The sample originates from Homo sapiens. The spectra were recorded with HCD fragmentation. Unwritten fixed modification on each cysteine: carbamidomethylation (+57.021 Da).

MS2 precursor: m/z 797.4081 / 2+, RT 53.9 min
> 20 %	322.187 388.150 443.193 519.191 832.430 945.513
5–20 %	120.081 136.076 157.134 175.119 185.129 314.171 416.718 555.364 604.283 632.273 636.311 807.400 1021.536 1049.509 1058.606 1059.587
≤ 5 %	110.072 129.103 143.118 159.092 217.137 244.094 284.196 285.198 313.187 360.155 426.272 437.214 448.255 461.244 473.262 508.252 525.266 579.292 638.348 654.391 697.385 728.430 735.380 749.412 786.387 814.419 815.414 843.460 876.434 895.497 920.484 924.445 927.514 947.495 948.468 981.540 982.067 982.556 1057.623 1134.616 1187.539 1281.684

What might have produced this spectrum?
QEFMILPVGAAN[Deamidated]FR 0.99

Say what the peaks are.
y8 = 832.430, y2 = 322.187, b4-NH3 = 519.191, b3-NH3 = 388.150, y9 = 945.513, b5-NH3 = 632.273, imm. F = 120.081, y6 = 636.311, y10 = 1058.606, y1 = 175.119, y8++ = 416.718, y3 = 437.214, y7 = 735.380, y4 = 508.252, y9++ = 473.262, y5 = 579.292

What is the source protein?
Alpha-enolase (ENO1, P06733), residues 166 to 179.

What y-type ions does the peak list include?
y1, y2, y3, y4, y5, y6, y7, y8, y9 and y10.

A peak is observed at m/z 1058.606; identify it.
The identity of the m/z 1058.606 peak is y10: the last 10 residues (ILPVGAANFR), charge 1+.

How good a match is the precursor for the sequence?
m/z (calc) = 797.4083; error = -0.3 ppm.